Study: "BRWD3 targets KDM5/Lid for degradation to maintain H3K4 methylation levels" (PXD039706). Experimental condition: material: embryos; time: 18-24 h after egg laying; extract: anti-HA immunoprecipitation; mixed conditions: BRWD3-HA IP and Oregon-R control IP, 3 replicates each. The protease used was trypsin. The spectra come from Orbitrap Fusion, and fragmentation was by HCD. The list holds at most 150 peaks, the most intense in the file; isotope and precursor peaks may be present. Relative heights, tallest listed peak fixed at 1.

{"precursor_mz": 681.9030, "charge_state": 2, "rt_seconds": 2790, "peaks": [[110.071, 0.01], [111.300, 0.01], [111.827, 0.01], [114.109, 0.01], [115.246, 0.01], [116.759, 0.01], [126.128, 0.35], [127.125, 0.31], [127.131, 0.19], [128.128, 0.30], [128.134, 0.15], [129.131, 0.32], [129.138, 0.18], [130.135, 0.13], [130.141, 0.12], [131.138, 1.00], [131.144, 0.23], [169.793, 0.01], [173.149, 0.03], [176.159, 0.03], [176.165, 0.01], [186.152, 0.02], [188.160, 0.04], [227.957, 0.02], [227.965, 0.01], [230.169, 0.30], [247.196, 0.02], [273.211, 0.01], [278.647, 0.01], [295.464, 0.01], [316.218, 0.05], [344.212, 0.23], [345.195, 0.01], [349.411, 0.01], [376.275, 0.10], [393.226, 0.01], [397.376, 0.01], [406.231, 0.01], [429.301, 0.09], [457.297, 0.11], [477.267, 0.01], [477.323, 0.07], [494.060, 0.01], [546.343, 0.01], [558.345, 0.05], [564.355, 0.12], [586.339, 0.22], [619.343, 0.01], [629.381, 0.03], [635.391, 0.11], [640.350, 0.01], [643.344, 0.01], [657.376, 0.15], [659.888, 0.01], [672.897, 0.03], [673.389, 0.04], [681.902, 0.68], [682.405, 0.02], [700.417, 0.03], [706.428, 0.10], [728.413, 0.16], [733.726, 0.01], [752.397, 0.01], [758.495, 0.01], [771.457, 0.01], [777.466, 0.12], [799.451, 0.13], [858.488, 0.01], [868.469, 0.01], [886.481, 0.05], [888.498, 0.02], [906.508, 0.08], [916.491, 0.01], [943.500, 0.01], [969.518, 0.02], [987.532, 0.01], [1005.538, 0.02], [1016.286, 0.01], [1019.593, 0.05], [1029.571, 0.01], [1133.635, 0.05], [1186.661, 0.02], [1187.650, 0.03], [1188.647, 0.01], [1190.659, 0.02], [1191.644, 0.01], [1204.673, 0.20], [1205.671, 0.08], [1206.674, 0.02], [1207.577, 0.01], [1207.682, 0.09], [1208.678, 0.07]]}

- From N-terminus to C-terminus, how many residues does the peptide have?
  It contains 9 residues.

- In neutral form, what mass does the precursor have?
  1361.791 Da, where the mass equals 2 times (m/z − 1.00728).

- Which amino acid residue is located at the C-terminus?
  Lysine (K).

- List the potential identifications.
  [TMT6plex]-NLEAAASTK[TMT6plex] - 0.99

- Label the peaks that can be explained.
  376.275 [y(1)], 477.323 [y(2)], 564.355 [y(3)], 635.391 [y(4)], 706.428 [y(5)], 777.466 [y(6)], 906.508 [y(7)], 1019.593 [y(8)], 344.212 [b(1)], 457.297 [b(2)], 586.339 [b(3)], 657.376 [b(4)], 728.413 [b(5)], 799.451 [b(6)], 886.481 [b(7)], 987.532 [b(8)], 546.343 [y(3)-18], 888.498 [y(7)-18], 640.350 [b(4)-17], 868.469 [b(7)-18], 969.518 [b(8)-18], 316.218 [a(1)], 429.301 [a(2)], 558.345 [a(3)], 629.381 [a(4)], 700.417 [a(5)], 771.457 [a(6)], 858.488 [a(7)], 672.897 [precursor-18^2+], 673.389 [precursor-17^2+], 681.902 [precursor^2+], 230.169 [cleaved tag], 126.128 [reporter ion], 127.125 [reporter ion], 127.131 [reporter ion], 128.128 [reporter ion], 128.134 [reporter ion], 129.131 [reporter ion], 129.138 [reporter ion], 130.135 [reporter ion], 130.141 [reporter ion], 131.138 [reporter ion], 131.144 [reporter ion], 682.405 [precursor^2+ 13C]

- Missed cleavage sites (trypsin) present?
  The peptide contains none.